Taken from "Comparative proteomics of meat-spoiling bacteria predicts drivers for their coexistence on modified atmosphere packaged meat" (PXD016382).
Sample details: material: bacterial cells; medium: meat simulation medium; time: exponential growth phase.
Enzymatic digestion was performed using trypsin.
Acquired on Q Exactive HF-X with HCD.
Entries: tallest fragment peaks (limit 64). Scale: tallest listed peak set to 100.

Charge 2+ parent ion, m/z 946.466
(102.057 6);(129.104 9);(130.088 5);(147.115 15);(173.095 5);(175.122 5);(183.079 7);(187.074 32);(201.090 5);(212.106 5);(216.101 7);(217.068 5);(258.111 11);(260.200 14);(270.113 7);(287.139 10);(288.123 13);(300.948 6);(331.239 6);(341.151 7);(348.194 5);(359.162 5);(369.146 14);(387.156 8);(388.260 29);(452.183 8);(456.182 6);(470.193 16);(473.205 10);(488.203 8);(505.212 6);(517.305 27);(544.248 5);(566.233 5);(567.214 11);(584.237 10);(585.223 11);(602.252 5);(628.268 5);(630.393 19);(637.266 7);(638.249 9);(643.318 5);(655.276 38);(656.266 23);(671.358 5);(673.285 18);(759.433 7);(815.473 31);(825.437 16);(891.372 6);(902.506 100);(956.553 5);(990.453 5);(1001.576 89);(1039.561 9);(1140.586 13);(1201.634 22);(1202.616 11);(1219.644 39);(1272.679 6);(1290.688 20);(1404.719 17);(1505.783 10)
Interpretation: EAGETNAW[Dioxidation]VSGQIEGALK
Probability correct: 90%
Alternative assignments: n/a
Calculated mass: 1890.8959 Da | Cleavages seen: 15 of 17 | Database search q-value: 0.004 | Taxon: Carnobacterium maltaromaticum | Measured neutral mass: 1890.917 Da
Fragment ions:
102.057,a1
129.104,y1-H2O
130.088,y1-NH3
147.115,y1
173.095,a2
183.079,b2-H2O
187.074,internal-GE
201.090,b2
216.101,internal-TN
258.111,b3
260.200,y2
270.113,internal-GET-H2O
287.139,internal-TNA
288.123,internal-GET
331.239,y3
359.162,a4
369.146,b4-H2O
387.156,b4
388.260,y4
470.193,b5-H2O
488.203,b5
505.212,internal-TNAW[Dioxidation]
517.305,y5
584.237,b6-H2O
585.223,b6-NH3
602.252,b6
630.393,y6
655.276,b7-H2O
656.266,b7-NH3
673.285,b7
815.473,y8
891.372,b8
902.506,y9
1001.576,y10
1201.634,y11-H2O
1202.616,y11-NH3
1219.644,y11
1272.679,y12-H2O
1290.688,y12
1404.719,y13
1505.783,y14